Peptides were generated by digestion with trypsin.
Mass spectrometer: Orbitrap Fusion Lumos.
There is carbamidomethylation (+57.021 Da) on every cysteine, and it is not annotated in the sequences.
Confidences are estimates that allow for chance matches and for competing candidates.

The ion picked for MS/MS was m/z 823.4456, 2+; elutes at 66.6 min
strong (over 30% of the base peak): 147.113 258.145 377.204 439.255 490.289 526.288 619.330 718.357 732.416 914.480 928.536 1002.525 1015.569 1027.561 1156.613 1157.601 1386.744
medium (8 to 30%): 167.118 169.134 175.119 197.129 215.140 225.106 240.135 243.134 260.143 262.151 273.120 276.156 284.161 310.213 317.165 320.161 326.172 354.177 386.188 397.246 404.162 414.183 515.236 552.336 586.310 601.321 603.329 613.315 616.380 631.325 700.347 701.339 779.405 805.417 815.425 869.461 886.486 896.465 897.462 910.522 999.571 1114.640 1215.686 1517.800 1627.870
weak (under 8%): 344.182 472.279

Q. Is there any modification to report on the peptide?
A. No, there is none to report.

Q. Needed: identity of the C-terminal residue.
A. Lysine, symbol K.

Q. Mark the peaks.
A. 147.113: y1 | 276.156: y2 | 377.204: y3 | 490.289: y4 | 619.330: y5 | 732.416: y6 | 928.536: y8 | 1015.569: y9 | 1114.640: y10 | 1215.686: y11 | 1386.744: y13 | 1517.800: y14 | 260.143: b2 | 317.165: b3 | 631.325: b6 | 718.357: b7 | 914.480: b9 | 1027.561: b10 | 1156.613: b11 | 258.145: y2-H2O | 472.279: y4-H2O | 601.321: y5-H2O | 910.522: y8-H2O | 414.183: b4-NH3 | 613.315: b6-H2O | 700.347: b7-H2O | 896.465: b9-H2O | 603.329: a6 | 886.486: a9 | 999.571: a10 | 169.134: int PV-CO | 197.129: int PV | 215.140: int LT | 243.134: int IE | 273.120: int GNT | 284.161: int VSP | 310.213: int PVI | 326.172: int ELT-H2O | 344.182: int ELT | 397.246: int SPVI | 404.162: int MGNT | 439.255: int PVIE | 552.336: int PVIEL

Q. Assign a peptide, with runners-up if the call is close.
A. KMGNTVSPVIELTEK
Assignment confidence: 99%

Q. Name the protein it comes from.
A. Fatty acid-binding protein, muscle (g.21236, A0A1B6H228, Cuerna arida), residues 14 to 28.

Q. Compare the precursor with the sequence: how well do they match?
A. A theoretical m/z of 823.4451 puts the error at +0.6 ppm.

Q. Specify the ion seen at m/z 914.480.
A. The ion b9 gives the peak at m/z 914.480; it corresponds to the first 9 residues (KMGNTVSPV), charge 1+.

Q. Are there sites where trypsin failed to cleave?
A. 1 missed, following K1.